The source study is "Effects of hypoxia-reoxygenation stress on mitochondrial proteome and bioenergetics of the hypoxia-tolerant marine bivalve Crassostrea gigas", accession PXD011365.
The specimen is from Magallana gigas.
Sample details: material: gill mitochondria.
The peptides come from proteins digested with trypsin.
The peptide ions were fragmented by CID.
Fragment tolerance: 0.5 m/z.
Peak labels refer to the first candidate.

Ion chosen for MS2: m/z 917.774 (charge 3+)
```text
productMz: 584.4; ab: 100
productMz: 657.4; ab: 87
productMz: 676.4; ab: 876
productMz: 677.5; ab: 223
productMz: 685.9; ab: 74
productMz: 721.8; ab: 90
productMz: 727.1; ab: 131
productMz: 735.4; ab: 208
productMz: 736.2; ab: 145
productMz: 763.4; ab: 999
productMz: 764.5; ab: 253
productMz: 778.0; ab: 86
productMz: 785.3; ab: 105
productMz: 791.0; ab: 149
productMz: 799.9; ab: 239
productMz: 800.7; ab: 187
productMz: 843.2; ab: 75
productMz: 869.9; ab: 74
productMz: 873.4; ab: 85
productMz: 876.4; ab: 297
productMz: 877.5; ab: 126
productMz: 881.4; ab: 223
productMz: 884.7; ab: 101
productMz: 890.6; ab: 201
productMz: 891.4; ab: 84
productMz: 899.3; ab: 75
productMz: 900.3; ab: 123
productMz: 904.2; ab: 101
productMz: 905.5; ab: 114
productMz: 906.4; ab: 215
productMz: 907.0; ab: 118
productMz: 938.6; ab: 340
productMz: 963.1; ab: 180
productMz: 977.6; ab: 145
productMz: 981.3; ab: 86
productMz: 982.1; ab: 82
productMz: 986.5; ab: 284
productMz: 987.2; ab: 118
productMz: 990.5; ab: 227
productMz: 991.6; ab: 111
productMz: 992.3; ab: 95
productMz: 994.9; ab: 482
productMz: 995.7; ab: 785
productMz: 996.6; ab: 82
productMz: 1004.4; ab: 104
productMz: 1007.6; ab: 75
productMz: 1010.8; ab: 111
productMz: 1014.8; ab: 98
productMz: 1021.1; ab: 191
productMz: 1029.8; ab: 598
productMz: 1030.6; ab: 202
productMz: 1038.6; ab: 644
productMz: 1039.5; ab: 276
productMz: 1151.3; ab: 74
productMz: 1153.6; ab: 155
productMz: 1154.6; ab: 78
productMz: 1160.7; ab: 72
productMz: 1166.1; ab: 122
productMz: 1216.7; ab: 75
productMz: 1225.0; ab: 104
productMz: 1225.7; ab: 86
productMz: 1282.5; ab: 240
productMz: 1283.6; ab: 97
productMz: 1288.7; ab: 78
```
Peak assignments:
676.4 y5
763.4 y6
876.4 y7
990.5 y8
1153.6 y9
1282.5 y10
843.2 y14^2+
657.4 b5
785.3 b6
685.9 b12^2+
735.4 b13^2+
799.9 b14^2+
881.4 b15^2+
938.6 b16^2+
994.9 b17^2+
1038.6 b18^2+
1160.7 b20^2+
1225.0 b21^2+
1029.8 b18-H2O^2+
677.5 y5 13C
764.5 y6 13C
877.5 y7 13C
991.6 y8 13C
1154.6 y9 13C
1283.6 y10 13C
Possible identities: {"[Gln->pyro-Glu]-QFHNM[Oxidation]KPNAVGFVEYNLSPFEQR": "99%"}
Molecular formula: C125H179N33O36S
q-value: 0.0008
Order not shown by the fragments: Q1-M5, P7-A9, V10-F12, P19-F20, Q22-R23